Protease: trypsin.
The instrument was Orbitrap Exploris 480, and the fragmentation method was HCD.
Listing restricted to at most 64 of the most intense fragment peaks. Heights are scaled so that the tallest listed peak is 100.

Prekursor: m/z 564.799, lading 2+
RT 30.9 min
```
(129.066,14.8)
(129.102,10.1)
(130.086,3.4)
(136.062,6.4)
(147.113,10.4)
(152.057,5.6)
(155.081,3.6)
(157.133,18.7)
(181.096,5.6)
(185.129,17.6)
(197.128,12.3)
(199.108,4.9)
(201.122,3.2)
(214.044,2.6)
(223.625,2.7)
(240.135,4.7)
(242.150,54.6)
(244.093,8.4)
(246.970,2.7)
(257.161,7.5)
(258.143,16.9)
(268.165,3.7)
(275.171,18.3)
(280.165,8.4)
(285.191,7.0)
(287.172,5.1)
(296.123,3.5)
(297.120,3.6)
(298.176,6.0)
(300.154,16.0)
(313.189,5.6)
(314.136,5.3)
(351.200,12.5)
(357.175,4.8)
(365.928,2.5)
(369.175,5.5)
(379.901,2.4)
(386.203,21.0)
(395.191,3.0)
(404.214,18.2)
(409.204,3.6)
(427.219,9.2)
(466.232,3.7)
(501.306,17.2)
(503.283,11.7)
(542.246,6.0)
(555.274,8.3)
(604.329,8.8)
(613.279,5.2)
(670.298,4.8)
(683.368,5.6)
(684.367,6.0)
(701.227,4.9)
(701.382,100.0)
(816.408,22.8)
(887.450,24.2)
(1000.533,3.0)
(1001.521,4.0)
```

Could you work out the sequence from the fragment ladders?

For the precursor at m/z 564.799 in charge state 2+, the neutral mass is 1127.583 Da.

In the y series, reading runs from the C-terminus and begins at water plus a proton (19.018):
y1 147.113: +128.095 = K
y2 275.171: +128.058 = Q
y3 404.214: +129.043 = E
y4 503.283: +99.069 = V
y5 604.329: +101.046 = T
y6 701.382: +97.053 = P
y7 816.408: +115.026 = D
y8 887.450: +71.042 = A
y9 1000.533: +113.083 = L/I
From: last y ion; to: whole peptide (MH+); difference: 128.06 = a gap consistent with Q, or A + G

In the b series, reading runs from the N-terminus and begins at a proton (1.007):
b ion 129.066: +128.059 = a gap consistent with Q, or A + G
b ion 242.150: +113.084 = L/I
b ion 313.189: +71.039 = A

These singly charged ions give only part of the sequence: [128.059]LADPTVEQK. Read L as L or I.

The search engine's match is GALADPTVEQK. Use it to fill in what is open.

128.059: GA, 128.059 by calculation
The peptide's calculated mass is 1127.582 Da.

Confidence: 99%
Fragment matches:
147.113 y1+
275.171 y2+
404.214 y3+
503.283 y4+
604.329 y5+
701.382 y6+
351.200 y6++
816.408 y7+
887.450 y8+
1000.533 y9+
129.066 b2+
242.150 b3+
313.189 b4+
129.102 y1-H2O+
130.086 y1-NH3+
257.161 y2-H2O+
258.143 y2-NH3+
386.203 y3-H2O+
683.368 y6-H2O+
285.191 a4+
157.133 internal AL-CO
181.096 internal PT-H2O
185.129 internal AL
199.108 internal PT
201.122 internal TV
280.165 internal PTV-H2O
296.123 internal DPT-H2O
298.176 internal PTV
300.154 internal LAD
314.136 internal DPT
357.175 internal VEQ
427.219 internal PTVE
555.274 internal PTVEQ